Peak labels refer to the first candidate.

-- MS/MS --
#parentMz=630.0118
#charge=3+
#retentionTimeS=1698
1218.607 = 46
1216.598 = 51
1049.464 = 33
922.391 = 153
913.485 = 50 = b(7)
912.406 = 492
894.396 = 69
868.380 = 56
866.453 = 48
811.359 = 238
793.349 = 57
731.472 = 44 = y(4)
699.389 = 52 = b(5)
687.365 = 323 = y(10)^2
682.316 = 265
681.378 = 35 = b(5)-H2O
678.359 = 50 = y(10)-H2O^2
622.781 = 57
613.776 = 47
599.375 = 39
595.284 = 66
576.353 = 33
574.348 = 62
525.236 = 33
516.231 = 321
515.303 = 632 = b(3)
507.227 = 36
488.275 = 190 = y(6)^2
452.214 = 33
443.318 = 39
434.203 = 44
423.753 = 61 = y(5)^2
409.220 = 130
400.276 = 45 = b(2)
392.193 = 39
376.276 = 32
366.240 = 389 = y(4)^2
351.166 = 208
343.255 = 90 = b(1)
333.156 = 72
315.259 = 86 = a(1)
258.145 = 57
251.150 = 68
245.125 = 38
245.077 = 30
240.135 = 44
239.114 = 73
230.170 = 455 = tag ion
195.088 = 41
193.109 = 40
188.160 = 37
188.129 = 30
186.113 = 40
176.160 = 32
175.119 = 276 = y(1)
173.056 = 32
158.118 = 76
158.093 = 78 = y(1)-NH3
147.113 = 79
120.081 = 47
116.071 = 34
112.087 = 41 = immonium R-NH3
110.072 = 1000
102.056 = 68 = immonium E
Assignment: (tmt)-IGDPSVDEDAQK(tmt)R
Match confidence: secure
PTMs: a TMT 6/10/11-plex tag on the N-terminus and a TMT 6/10/11-plex tag on K12; Chemical formula: C74[13C]8H136N20[15N]2O28; Theoretical neutral mass: 1887.0104 Da; Explained intensity: 39%; Bond coverage: 8 of 12; Protein match: Nesprin-3 (Syne3, Q4FZC9); Species: Mus musculus; Observed mass: 1887.014 Da; Order not fixed by the main ion series: P4-S5, V6-D7, A10-K12

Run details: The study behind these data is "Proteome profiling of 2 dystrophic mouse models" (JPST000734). The analysed material came from Mus musculus. Recorded for this sample: strain: C57BL/6 background; material: tibialis anterior muscle; health: mixed: healthy and Duchenne muscular dystrophy models; multiplexed genotypes: wild type, mdx, mdx52 (3 mice each); fraction: IEF fraction 27. Digestion enzyme: trypsin. Recorded with HCD fragmentation (instrument: Q Exactive).